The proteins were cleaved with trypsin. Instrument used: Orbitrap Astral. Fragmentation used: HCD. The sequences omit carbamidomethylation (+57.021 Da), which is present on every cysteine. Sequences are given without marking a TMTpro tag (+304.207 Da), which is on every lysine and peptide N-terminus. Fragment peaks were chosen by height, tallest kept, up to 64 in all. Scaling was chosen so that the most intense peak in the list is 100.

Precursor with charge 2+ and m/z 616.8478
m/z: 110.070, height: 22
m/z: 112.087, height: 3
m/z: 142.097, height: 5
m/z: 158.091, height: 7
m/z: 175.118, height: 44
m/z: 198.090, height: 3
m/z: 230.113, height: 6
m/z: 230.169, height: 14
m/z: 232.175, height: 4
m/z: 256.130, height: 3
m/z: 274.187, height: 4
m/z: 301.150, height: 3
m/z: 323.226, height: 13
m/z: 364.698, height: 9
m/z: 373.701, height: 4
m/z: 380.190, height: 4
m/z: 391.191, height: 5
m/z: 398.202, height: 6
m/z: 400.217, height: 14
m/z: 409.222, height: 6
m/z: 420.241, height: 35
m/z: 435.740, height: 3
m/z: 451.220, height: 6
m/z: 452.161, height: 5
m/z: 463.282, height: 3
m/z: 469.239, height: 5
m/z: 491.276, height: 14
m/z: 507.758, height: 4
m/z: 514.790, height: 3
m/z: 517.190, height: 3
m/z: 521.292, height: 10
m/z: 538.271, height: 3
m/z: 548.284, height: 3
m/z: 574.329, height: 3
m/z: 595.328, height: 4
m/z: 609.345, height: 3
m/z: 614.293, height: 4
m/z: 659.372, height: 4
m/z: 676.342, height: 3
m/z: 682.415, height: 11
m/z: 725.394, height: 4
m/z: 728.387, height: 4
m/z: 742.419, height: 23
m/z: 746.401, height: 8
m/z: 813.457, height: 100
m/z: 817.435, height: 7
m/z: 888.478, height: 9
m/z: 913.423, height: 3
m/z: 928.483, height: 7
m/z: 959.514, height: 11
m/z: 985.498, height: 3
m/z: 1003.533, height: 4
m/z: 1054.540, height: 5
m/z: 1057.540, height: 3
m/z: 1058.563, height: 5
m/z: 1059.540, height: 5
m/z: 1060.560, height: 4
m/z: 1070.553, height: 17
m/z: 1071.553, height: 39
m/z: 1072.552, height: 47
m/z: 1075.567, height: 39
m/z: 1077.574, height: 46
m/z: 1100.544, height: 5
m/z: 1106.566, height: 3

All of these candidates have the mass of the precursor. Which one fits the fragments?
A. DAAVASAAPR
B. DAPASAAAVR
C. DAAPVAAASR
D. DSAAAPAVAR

(B)
b and y ions matched in the spectrum: 6 for A, 12 for B, 8 for C and 6 for D.

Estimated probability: 0.99
Peak identities: 813.457 = y9 | 175.118 = y1 | 420.241 = b1 | 742.419 = y8 | 491.276 = b2 | 959.514 = b8 | 888.478 = b7 | 746.401 = b5 | 158.091 = y1-NH3 | 817.435 = b6 | 398.202 = internal-PASAA | 230.113 = internal-ASA | 469.239 = internal-PASAAA | 274.187 = y2 | 728.387 = b5-H2O | 725.394 = y8-NH3 | 659.372 = b4 | 112.087 = R-NH3 immonium | 256.130 = internal-PAS | 574.329 = y6 | 301.150 = internal-ASAA | 463.282 = a2